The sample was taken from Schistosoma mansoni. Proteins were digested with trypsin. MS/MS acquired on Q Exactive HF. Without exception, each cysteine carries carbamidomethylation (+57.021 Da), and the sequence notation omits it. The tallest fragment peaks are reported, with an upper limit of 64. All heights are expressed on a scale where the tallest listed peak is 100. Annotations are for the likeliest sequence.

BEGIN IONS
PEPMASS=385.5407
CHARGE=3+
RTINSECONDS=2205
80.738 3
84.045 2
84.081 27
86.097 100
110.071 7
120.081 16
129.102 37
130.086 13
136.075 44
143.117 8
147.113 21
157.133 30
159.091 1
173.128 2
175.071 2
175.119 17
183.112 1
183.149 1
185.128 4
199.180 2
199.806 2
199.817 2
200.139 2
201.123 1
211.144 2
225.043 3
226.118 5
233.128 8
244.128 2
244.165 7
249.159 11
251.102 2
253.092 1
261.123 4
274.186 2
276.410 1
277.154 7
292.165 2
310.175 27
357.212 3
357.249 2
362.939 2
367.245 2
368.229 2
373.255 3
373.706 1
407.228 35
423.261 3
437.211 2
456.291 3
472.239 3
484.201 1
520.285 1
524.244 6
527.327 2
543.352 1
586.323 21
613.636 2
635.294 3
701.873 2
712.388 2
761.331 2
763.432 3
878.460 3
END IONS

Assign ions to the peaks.
147.11: y1 +K | 310.18: y2 +Y | 407.23: y3 +P | 763.43: y6 +KID | 878.46: y7 +D | 277.15: b2 +LY | 129.10: y1-H2O | 130.09: y1-NH3 | 292.17: y2-H2O | 373.71: y6-NH3^2 | 249.16: a2 | 233.13: internal PY-CO | 244.13: internal DK | 261.12: internal PY | 357.21: internal DKI | 472.24: internal DKID | 84.08: imm(K-NH3) | 86.10: imm(L/I) | 136.08: imm(Y)

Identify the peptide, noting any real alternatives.
LYDKIDPYK
Assignment confidence: confident, 99%